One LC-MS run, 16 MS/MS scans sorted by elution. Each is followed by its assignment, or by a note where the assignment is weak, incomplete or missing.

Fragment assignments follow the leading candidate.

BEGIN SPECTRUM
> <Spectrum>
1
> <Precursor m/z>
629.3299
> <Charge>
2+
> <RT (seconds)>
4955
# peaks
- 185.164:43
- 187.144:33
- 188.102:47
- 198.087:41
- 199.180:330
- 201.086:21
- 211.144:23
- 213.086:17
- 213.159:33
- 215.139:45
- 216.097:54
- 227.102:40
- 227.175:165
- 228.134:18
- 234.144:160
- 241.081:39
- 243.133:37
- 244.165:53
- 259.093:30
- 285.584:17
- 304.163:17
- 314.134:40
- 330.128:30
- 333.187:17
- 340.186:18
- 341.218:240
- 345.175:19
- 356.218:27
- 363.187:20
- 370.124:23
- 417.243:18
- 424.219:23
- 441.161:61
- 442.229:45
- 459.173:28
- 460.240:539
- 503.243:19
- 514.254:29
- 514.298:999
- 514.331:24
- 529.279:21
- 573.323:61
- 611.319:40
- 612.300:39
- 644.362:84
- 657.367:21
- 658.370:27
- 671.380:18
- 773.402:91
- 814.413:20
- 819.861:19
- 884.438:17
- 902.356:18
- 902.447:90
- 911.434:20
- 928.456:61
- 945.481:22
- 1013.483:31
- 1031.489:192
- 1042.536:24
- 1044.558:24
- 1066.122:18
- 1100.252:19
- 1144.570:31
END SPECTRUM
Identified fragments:
m/z 460.240: y4
m/z 199.180: a2
m/z 1031.489: y9
m/z 227.175: b2
m/z 234.144: y2
m/z 773.402: y7
m/z 902.447: y8
m/z 644.362: y6
m/z 573.323: y5
m/z 215.139: int. LE-CO
m/z 442.229: y4-H2O
m/z 227.102: int. PE
m/z 314.134: int. PES
m/z 241.081: int. EE-H2O
m/z 243.133: int. LE
m/z 1013.483: y9-H2O
m/z 1144.570: y10
m/z 330.128: int. EEA
m/z 259.093: int. EE
m/z 459.173: int. EEEA
m/z 356.218: b3
m/z 211.144: int. LP
m/z 201.086: int. EA
m/z 363.187: y3
m/z 345.175: y3-H2O
m/z 340.186: int. LPE
m/z 884.438: y8-H2O
Candidate peptides: {"LLEEEALPESK": "secure, 99%"}
Precursor mass error: -3.8 ppm
Precursor neutral mass: 1256.645 Da

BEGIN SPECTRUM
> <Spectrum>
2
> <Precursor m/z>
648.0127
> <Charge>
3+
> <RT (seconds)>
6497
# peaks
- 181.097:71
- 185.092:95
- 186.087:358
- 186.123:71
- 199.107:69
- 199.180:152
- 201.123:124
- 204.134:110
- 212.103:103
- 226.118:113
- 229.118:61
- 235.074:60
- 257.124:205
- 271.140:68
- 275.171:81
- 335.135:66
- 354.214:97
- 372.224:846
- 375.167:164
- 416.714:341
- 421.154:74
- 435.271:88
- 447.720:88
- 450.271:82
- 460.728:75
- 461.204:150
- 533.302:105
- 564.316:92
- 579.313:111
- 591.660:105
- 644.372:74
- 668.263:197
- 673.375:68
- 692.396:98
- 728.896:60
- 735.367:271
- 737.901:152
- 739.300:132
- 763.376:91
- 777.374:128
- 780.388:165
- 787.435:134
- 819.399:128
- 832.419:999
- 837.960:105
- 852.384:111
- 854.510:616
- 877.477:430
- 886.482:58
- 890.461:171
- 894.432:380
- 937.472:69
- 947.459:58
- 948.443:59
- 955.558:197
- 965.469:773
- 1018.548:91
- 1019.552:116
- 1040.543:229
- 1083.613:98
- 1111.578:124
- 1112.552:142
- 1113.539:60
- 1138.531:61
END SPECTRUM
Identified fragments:
m/z 832.419: b16-NH3++
m/z 877.477: y16-NH3++
m/z 890.461: y8
m/z 777.374: y7
m/z 1019.552: y9 M+1
m/z 533.302: y5
m/z 1018.548: y9
m/z 728.896: y13-NH3++
Candidate peptides: {"GNPTVEVNLKLEDGTISR": "uncertain, 60%", "other": "uncertain, 40%"}
Precursor neutral mass: 1941.016 Da
Probably co-isolated: LIAHESENAFPSFEPAGK/3 at m/z 648.65, with y2 204.134, y3 275.171, y4 372.224, b4 435.271, b5 564.316, y7 735.367, b7 780.388, b8 894.432, b9 965.469

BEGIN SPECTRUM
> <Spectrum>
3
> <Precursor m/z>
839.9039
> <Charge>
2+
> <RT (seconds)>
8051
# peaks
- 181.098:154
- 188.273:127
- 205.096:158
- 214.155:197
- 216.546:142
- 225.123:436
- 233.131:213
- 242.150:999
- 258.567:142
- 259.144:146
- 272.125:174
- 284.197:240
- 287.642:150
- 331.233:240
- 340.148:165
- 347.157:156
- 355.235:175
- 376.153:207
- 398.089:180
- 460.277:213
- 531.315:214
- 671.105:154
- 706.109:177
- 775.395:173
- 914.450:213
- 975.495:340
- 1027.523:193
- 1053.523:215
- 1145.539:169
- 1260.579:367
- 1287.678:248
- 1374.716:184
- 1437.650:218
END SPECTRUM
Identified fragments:
m/z 242.150: b2
m/z 225.123: b2-NH3
m/z 1260.579: y12-CH4SO
m/z 331.233: y3
m/z 1437.650: y13
m/z 531.315: y5
m/z 460.277: y4
m/z 214.155: a2
m/z 355.235: b3
m/z 272.125: int. AEA
Candidate peptides: {"LQIDEAM[+15.9949]MAEAEALK": "uncertain, 55%", "LQIDEAMM[+15.9949]AEAEALK": "outside chance, 35%"}
Precursor neutral mass: 1677.793 Da

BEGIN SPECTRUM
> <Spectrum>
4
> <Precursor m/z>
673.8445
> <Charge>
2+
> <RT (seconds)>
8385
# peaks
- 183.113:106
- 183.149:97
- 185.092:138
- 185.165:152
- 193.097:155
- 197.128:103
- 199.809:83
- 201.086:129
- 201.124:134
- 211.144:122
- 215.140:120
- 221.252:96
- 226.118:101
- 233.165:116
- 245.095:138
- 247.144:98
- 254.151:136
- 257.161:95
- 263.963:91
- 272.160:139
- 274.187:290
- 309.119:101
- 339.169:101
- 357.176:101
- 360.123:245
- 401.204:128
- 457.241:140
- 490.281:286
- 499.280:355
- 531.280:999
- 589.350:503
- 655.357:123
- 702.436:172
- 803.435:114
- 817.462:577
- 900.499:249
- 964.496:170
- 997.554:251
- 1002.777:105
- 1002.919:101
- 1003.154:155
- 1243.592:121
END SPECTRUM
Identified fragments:
m/z 531.280: y9++
m/z 817.462: y7
m/z 589.350: y5
m/z 499.280: y9-CH4SO++
m/z 490.281: y4
m/z 997.554: y9-CH4SO
m/z 900.499: y8-CH4SO
m/z 360.123: int. DPM[+15.9949]
m/z 702.436: y6
m/z 964.496: y8
Candidate peptides: {"LGDPM[+15.9949]DIVMAIR": "secure, 99%"}
Precursor mass error: +0.8 ppm
Precursor neutral mass: 1345.674 Da

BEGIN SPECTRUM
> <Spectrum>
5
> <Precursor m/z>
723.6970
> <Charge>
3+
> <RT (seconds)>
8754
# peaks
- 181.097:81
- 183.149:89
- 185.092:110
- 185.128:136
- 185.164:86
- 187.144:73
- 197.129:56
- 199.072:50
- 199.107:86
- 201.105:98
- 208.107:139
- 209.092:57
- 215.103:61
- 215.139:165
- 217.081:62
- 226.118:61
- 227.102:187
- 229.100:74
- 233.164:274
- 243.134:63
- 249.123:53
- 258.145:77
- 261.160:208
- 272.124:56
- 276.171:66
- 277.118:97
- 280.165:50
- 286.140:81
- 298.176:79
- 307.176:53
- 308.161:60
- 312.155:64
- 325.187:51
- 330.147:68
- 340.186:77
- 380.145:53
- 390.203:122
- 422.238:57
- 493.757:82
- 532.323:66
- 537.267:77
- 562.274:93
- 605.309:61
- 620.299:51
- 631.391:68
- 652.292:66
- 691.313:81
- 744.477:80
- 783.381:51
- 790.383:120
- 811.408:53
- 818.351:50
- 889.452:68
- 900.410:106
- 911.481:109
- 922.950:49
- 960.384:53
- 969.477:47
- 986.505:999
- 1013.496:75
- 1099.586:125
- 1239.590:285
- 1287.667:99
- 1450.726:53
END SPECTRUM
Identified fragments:
m/z 986.505: y8
m/z 233.164: a2
m/z 261.160: b2
m/z 1099.586: y9
m/z 390.203: b3
m/z 790.383: y6
m/z 1287.667: y11
m/z 562.274: y4
m/z 493.757: y8++
m/z 691.313: y5
m/z 889.452: y7
m/z 1450.726: y12
m/z 380.145: int. SEY
m/z 969.477: y8-NH3
Candidate peptides: {"IFEISEYSTLPVVEYHSR": "secure, 99%"}
Precursor mass error: -4.5 ppm
Precursor neutral mass: 2168.069 Da
Probably co-isolated: QPVPMTFKPEITFDDFQK/3 at m/z 723.36, with b2 226.118, b3 325.187, b4 422.238, y4 537.267, y5 652.292, y7 900.410, y8 1013.496, y10 1239.590

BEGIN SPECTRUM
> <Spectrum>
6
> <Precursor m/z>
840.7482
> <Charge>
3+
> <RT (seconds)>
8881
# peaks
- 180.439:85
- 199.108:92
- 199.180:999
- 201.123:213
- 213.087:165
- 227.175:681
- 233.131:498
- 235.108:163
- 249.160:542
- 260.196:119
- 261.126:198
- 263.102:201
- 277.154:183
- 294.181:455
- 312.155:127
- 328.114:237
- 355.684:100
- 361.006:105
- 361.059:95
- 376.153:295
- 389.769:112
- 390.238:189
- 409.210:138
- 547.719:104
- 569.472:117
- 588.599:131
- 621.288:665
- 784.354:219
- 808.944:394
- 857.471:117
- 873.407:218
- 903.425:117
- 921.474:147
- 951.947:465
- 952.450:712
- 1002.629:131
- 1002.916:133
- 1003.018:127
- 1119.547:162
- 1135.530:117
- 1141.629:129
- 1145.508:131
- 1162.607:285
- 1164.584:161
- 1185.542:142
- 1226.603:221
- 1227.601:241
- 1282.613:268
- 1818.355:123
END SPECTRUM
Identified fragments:
m/z 199.180: a2
m/z 952.450: y16++ M+1
m/z 227.175: b2
m/z 621.288: y5
m/z 951.947: y16++
m/z 294.181: y2
m/z 376.153: int. YPD
m/z 328.114: int. PDD
m/z 784.354: y6
m/z 390.238: b3
m/z 277.154: y2-NH3
m/z 409.210: y3
m/z 1145.508: y9
m/z 903.425: y15++
Candidate peptides: {"LIYIDPPYNTGKDFVYPDDFK": "probable, 90%"}
Precursor mass error: -1.3 ppm
Precursor neutral mass: 2519.223 Da

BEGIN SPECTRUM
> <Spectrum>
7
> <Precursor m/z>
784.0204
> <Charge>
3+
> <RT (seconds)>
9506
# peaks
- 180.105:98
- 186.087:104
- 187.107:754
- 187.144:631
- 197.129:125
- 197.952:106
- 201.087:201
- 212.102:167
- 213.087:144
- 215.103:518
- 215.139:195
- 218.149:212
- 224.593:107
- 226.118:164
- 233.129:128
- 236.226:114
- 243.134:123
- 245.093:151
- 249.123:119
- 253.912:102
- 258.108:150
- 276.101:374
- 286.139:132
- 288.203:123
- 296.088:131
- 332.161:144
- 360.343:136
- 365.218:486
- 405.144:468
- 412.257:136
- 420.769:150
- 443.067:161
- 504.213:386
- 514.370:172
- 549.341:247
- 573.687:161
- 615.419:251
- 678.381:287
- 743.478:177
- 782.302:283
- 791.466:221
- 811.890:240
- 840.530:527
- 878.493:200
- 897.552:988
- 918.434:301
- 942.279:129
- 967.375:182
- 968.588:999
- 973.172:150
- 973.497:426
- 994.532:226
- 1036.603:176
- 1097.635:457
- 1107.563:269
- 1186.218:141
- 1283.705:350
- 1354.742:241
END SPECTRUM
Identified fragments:
m/z 365.218: y3
m/z 405.144: b3
m/z 504.213: b4
m/z 276.101: b2
m/z 678.381: y6
m/z 782.302: b6
m/z 1107.563: y10
m/z 549.341: y5
m/z 791.466: y7
m/z 218.149: y2
m/z 878.493: y8
m/z 967.375: b8
m/z 212.102: b2-CH4SO
Candidate peptides: {"M[+15.9949]QEVYDANFENDSLEALFAK": "secure, 99%"}
Precursor mass error: -3.3 ppm
Precursor neutral mass: 2349.039 Da

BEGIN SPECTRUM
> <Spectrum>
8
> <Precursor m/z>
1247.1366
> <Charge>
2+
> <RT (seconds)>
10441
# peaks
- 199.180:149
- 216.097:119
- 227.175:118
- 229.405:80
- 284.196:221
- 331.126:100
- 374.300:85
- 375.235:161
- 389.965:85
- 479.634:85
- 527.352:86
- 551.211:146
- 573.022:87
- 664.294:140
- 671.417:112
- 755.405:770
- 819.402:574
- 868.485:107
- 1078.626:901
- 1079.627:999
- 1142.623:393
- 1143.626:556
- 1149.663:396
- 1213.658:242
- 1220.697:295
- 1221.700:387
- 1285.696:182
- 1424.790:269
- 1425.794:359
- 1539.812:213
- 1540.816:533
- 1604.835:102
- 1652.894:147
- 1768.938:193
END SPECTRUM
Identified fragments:
m/z 1079.627: y10-CH4SO M+1
m/z 1078.626: y10-CH4SO
m/z 755.405: y7-CH4SO
m/z 819.402: y7
m/z 1143.626: y10 M+1
m/z 1149.663: y11-CH4SO
m/z 1142.623: y10
m/z 1221.700: y12-CH4SO M+1
m/z 1425.794: y14-CH4SO M+1
m/z 1220.697: y12-CH4SO
m/z 1424.790: y14-CH4SO
m/z 1213.658: y11
m/z 284.196: b3
m/z 1539.812: y15-CH4SO
m/z 375.235: y3
m/z 199.180: a2
m/z 1652.894: y16-CH4SO
m/z 227.175: b2
m/z 868.485: y8-CH4SO
Candidate peptides: {"LLGYNTDIDGFAAPLLPM[+15.9949]AESIR": "probable, 90%"}
Precursor mass error: -1.4 ppm
Precursor neutral mass: 2492.259 Da

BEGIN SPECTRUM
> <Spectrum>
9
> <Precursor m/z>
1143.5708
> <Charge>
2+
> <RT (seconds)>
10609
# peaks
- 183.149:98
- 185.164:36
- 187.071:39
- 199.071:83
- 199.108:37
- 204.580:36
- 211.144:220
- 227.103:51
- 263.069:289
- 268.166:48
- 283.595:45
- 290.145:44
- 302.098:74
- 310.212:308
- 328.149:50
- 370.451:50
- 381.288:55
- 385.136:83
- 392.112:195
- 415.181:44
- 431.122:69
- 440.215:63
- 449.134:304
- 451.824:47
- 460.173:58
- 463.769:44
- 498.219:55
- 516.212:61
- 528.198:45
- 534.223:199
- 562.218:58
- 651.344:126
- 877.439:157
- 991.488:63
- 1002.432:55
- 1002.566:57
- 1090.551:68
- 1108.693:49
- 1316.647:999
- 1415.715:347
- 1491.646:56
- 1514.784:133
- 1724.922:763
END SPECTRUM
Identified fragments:
m/z 1316.647: y11
m/z 1724.922: y15
m/z 1415.715: y12
m/z 310.212: int. PLV
m/z 449.134: b4
m/z 263.069: b2
m/z 211.144: int. IP
m/z 534.223: a5
m/z 392.112: b3
m/z 877.439: y7
m/z 1514.784: y13
m/z 651.344: y5
m/z 183.149: int. IP-CO
m/z 199.071: b2-CH4SO
m/z 385.136: b4-CH4SO
m/z 302.098: int. DEG
m/z 431.122: b4-H2O
m/z 1090.551: y9
m/z 991.488: y8
m/z 440.215: int. PEVN
m/z 562.218: b5
m/z 498.219: b5-CH4SO
m/z 227.103: int. PE
m/z 328.149: int. PET
m/z 268.166: int. GIP
m/z 290.145: y2
m/z 415.181: int. DEGI
m/z 187.071: int. EG
m/z 199.108: int. PE-CO
Candidate peptides: {"M[+15.9949]DEGIPLVVPEVNPETIFDR": "secure, 99%"}
Precursor mass error: +0.9 ppm
Precursor neutral mass: 2285.127 Da

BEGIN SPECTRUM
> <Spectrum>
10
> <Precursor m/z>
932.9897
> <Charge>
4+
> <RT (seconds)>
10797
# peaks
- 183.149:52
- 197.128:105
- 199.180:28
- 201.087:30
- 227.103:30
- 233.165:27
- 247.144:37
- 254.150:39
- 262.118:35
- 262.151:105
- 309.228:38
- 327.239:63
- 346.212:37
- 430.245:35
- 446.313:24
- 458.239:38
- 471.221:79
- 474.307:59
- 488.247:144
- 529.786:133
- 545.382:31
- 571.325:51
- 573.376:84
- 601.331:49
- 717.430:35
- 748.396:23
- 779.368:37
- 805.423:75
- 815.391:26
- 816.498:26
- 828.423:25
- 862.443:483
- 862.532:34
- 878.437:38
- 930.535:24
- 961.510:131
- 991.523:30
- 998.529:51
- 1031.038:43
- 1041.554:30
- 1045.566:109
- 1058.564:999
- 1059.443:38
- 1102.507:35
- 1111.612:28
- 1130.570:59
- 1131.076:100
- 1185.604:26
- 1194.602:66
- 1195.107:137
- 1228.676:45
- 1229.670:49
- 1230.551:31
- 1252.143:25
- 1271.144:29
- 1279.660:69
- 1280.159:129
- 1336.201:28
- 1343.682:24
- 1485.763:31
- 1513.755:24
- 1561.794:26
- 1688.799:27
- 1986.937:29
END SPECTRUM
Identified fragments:
m/z 1058.564: y10
m/z 862.443: y8
m/z 488.247: y4
m/z 1195.107: b22++ M+1
m/z 529.786: y10++
m/z 961.510: y9
m/z 1280.159: b24++ M+1
m/z 1045.566: b10
m/z 197.128: int. PV
m/z 262.151: y2
m/z 1131.076: b21++ M+1
m/z 573.376: b5
m/z 471.221: y4-NH3
m/z 805.423: y7
m/z 1279.660: b24++
m/z 1194.602: b22++
m/z 327.239: b3
m/z 474.307: b4
m/z 1130.570: b21++
m/z 571.325: int. PVGGFL
m/z 1229.670: y12 M+1
m/z 601.331: y5
m/z 1228.676: y12
m/z 254.150: int. PVG
m/z 309.228: b3-H2O
m/z 458.239: int. RTEA
m/z 346.212: int. VVF
m/z 247.144: int. VF
m/z 262.118: int. GGF
m/z 717.430: b7
m/z 545.382: a5
m/z 227.103: int. PE
m/z 201.087: int. EA
m/z 1271.144: b24-NH3++
m/z 1336.201: b25++
m/z 816.498: b8
m/z 446.313: a4
m/z 930.535: b9
m/z 748.396: y6
Candidate peptides: {"KVVFVGSVNDITADDLRTEAEQLGIPVGGFLPESR": "secure, 99%"}
Precursor mass error: -3.3 ppm
Precursor neutral mass: 3727.930 Da

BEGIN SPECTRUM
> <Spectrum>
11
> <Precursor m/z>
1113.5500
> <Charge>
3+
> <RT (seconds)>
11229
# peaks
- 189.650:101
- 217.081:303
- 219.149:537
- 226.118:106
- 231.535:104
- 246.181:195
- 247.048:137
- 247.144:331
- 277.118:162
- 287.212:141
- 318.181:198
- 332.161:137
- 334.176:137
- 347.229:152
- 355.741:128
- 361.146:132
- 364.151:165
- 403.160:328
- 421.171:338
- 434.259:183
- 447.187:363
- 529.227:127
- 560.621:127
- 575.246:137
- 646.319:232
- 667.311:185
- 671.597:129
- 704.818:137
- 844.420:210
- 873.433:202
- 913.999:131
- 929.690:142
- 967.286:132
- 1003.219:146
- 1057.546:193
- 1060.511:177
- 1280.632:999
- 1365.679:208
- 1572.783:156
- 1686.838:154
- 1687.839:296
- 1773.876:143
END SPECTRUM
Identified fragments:
m/z 219.149: a2
m/z 447.187: int. PAYD
m/z 421.171: int. SEFG
m/z 247.144: b2
m/z 873.433: y7
m/z 318.181: int. FGI
m/z 246.181: y2
m/z 667.311: b6
m/z 434.259: y4
m/z 364.151: int. SEF
m/z 347.229: y3
m/z 332.161: int. PAY
m/z 575.246: int. PAYDAG
m/z 334.176: b3
Candidate peptides: {"FVSEFGIPAYDAGVITVDRELADYFESTVK": "probable, 90%"}
Precursor mass error: -3.4 ppm
Precursor neutral mass: 3337.628 Da

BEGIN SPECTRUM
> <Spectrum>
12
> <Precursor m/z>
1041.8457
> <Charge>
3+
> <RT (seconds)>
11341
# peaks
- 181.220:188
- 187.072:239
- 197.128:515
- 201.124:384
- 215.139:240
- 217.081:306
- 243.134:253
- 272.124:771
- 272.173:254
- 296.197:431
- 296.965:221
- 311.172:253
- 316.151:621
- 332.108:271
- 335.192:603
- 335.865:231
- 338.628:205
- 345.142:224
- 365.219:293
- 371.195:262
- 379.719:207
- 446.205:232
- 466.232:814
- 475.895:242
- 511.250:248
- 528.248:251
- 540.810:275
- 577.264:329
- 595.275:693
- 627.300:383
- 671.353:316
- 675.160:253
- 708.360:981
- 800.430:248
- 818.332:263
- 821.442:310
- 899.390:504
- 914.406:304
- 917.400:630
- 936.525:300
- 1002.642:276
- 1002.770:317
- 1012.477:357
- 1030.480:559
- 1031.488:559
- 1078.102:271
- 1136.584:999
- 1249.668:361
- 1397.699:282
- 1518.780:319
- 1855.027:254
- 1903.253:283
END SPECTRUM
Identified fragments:
m/z 1136.584: y10
m/z 708.360: y6
m/z 466.232: y4
m/z 272.124: b3
m/z 595.275: y5
m/z 917.400: b10
m/z 316.151: int. VSE
m/z 335.192: y3
m/z 1030.480: b11
m/z 1031.488: b11 M+1
m/z 197.128: int. PV
m/z 899.390: b10-H2O
m/z 296.197: int. PVV
m/z 201.124: int. LS
m/z 627.300: int. PVVSED
m/z 1249.668: y11
m/z 1012.477: b11-H2O
m/z 577.264: y5-H2O
m/z 821.442: y7
m/z 217.081: int. SE
m/z 332.108: int. SED
m/z 371.195: b4
m/z 243.134: int. LE
m/z 215.139: int. LE-CO
m/z 187.072: int. DA
m/z 345.142: int. ATGD
Candidate peptides: {"VGDVMATGDALPVVSEDAM[+15.9949]LSDLILEMTSK": "probable, 90%"}
Precursor mass error: +2.5 ppm
Precursor neutral mass: 3122.515 Da

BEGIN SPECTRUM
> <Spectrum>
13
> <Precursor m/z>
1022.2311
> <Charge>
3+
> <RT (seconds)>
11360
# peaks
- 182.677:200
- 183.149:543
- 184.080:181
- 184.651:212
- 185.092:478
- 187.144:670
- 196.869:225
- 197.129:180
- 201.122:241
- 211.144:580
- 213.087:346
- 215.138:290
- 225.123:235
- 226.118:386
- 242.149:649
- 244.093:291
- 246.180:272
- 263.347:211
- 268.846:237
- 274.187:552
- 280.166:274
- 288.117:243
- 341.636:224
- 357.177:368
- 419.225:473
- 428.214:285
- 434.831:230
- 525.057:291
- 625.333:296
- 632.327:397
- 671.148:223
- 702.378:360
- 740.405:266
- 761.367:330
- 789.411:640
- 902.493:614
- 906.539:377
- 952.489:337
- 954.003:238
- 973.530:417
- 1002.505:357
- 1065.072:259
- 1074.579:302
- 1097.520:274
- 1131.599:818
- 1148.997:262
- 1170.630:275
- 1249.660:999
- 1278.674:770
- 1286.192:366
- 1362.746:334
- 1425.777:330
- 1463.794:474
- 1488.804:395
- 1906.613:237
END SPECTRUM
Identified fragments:
m/z 1131.599: y11
m/z 1278.674: y12
m/z 187.144: a2
m/z 789.411: y7
m/z 902.493: y8
m/z 274.187: y2
m/z 1463.794: b13
m/z 973.530: y9
m/z 1488.804: y14
m/z 702.378: y6
m/z 1425.777: y26++
m/z 1074.579: y10
m/z 215.138: b2
m/z 197.129: b2-H2O
Candidate peptides: {"TIPSIPLRLEMPDLPLFGTALSGEIEVR": "probable, 90%"}
Precursor mass error: +1.2 ppm
Precursor neutral mass: 3063.671 Da

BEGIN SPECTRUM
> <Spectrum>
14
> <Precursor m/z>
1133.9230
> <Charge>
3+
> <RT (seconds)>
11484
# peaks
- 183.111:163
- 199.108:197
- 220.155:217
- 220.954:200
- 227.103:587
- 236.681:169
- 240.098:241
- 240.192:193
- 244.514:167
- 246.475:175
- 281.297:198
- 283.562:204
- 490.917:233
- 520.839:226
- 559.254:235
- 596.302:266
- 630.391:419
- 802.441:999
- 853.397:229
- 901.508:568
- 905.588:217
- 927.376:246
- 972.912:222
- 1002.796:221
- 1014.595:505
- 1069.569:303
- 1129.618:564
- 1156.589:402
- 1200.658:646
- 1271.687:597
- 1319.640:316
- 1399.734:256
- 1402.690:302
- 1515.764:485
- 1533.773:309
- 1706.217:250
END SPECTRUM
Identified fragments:
m/z 802.441: y8
m/z 1200.658: y12
m/z 1271.687: y13
m/z 227.103: int. PE
m/z 901.508: y9
m/z 1129.618: y11
m/z 1014.595: y10
m/z 1515.764: b13-H2O
m/z 630.391: y6
m/z 1156.589: b10
m/z 1319.640: b11
m/z 1533.773: b13
m/z 1402.690: b12-H2O
m/z 596.302: int. PEIQQ
m/z 559.254: b5
m/z 199.108: int. PE-CO
Candidate peptides: {"EMNAIILAHYYTLPEIQQAADIVGDSLALAR": "probable, 90%"}
Precursor mass error: -2.1 ppm
Precursor neutral mass: 3398.747 Da

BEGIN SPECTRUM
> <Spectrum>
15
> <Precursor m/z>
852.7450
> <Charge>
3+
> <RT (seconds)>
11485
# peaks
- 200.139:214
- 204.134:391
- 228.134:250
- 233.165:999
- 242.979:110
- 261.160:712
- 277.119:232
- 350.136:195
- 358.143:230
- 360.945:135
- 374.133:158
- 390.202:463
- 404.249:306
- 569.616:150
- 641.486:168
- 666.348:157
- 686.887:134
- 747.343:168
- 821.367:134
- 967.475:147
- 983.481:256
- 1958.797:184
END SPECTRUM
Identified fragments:
m/z 233.165: a2
m/z 261.160: b2
m/z 390.202: b3
m/z 204.134: y2
m/z 404.249: y4
m/z 983.481: y9
m/z 277.119: int. FE
m/z 350.136: int. FDS
m/z 666.348: y6
Candidate peptides: {"IFEVM[+15.9949]VEGHWETVGM[+15.9949]LFDSLGK": "probable, 90%"}
Precursor mass error: +2.2 ppm
Precursor neutral mass: 2555.213 Da

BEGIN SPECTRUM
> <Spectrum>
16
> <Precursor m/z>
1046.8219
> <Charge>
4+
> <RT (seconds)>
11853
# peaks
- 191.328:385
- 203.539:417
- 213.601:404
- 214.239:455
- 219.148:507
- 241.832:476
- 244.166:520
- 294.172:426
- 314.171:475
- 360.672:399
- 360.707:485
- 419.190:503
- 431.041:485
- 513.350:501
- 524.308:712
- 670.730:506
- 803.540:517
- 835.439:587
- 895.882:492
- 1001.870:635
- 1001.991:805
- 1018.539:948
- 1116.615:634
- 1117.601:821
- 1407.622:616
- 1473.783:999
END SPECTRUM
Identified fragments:
m/z 1473.783: y12
m/z 1018.539: y8
m/z 1117.601: y9
m/z 524.308: int. PLAIE
m/z 1116.615: b11
m/z 835.439: b8
m/z 244.166: y2
m/z 219.148: a2
m/z 419.190: b4
m/z 513.350: y4
m/z 314.171: int. AIE
Candidate peptides: {"FVGDIFGVPLAIEALLAFFLESTFLGIWVFGWDRIPK": "uncertain, 60%", "other": "uncertain, 40%"}
Precursor neutral mass: 4183.258 Da

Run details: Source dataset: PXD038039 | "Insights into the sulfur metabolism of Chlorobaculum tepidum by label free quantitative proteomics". The sample originates from Chlorobaculum tepidum TLS. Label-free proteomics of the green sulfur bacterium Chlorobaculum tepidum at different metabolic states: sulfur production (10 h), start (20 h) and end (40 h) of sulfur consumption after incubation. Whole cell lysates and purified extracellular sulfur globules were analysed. Experimental condition: material: whole cell lysate; time: 40 hours post incubation. Proteins were digested with trypsin. Ions fragmented via HCD.